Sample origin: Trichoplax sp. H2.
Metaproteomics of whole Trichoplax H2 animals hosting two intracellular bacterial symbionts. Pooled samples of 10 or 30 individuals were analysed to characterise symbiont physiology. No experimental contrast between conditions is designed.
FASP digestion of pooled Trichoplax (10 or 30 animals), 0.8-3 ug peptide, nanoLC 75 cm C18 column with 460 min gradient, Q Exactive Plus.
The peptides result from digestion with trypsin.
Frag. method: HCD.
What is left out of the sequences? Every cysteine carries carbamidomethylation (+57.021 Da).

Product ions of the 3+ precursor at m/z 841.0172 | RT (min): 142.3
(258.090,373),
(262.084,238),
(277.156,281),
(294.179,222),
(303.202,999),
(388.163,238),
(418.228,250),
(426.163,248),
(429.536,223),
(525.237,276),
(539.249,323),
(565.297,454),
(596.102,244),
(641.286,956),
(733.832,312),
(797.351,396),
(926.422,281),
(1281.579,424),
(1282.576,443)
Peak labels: 294.179 is y2, 797.351 is y7, 1281.579 is y11, 641.286 is y11++, 262.084 is b2, 277.156 is y2-NH3, 388.163 is CVQ internal, 1282.576 is y11 iso1
Best hit: TCSQQYCQPSPCVQGTCNAFK
How sure: uncertain